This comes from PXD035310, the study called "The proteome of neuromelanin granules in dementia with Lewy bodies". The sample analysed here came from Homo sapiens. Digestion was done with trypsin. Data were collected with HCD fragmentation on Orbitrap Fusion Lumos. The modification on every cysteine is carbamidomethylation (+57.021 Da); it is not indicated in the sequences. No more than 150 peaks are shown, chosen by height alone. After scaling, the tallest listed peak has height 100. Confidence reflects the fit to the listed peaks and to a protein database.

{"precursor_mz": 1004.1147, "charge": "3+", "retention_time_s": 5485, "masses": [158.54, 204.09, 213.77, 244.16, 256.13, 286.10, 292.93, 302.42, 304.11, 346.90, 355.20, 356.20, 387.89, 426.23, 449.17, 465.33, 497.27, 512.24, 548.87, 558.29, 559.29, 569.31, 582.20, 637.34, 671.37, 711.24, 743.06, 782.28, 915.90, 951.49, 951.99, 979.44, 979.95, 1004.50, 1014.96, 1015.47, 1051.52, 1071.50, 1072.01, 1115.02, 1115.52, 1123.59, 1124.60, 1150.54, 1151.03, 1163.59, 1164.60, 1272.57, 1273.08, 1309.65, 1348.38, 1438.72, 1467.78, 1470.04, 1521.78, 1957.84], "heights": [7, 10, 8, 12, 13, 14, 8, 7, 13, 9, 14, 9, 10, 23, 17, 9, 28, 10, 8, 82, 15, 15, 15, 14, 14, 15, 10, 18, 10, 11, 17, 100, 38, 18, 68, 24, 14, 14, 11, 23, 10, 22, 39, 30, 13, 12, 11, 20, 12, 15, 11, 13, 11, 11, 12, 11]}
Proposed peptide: [+42.0106]-SSSYDEASLAPEETTDSFWEVGNYKR - 0.90
Precursor error: +2.3 ppm
Matched intensity: 47%
Bond coverage: 10 of 25
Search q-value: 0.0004
Precursor neutral mass: 3009.322 Da
Fragment ions: 286.10 (b3-H2O); 304.11 (b3); 449.17 (b4-H2O); 582.20 (b5); 637.34 (y5); 711.24 (b6); 782.28 (b7); 979.44 (y16 2+); 979.95 (y16 2+ isotope); 1014.96 (y17 2+); 1015.47 (y17 2+ isotope); 1051.52 (y8); 1071.50 (y18 2+); 1072.01 (y18 2+ isotope); 1115.02 (y19 2+); 1115.52 (y19 2+ isotope); 1150.54 (y20 2+); 1151.03 (y20 2+ isotope); 1272.57 (y22 2+); 1273.08 (y22 2+ isotope)